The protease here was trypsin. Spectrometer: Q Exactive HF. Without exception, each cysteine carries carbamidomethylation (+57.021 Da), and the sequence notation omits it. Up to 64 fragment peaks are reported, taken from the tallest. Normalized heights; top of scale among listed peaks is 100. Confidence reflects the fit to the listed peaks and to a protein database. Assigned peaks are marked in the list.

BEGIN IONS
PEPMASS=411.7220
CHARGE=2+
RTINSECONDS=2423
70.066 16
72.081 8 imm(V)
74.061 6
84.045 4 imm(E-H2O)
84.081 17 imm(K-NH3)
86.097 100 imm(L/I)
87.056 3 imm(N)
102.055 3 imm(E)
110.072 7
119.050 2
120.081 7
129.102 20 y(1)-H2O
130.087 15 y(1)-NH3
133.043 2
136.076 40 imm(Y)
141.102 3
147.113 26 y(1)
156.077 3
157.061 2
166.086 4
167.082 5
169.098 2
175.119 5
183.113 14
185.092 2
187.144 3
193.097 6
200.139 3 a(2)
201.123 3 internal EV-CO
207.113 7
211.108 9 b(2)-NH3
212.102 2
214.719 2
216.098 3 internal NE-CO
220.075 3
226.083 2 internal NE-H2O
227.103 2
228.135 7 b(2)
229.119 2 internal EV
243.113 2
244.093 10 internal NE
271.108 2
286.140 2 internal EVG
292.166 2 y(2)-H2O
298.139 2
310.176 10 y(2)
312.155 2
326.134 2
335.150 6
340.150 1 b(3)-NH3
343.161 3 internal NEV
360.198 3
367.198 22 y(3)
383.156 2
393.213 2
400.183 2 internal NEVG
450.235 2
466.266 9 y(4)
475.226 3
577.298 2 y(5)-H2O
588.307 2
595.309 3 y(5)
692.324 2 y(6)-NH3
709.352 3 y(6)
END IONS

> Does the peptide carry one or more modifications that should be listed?
Modifications to report: none.

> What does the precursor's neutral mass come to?
Result 821.429 Da; calc: (m/z − 1.00728) × 2.

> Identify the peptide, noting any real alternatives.
1) LNEVGYK, probability 99%

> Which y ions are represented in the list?
y1, y2, y3, y4, y5 and y6.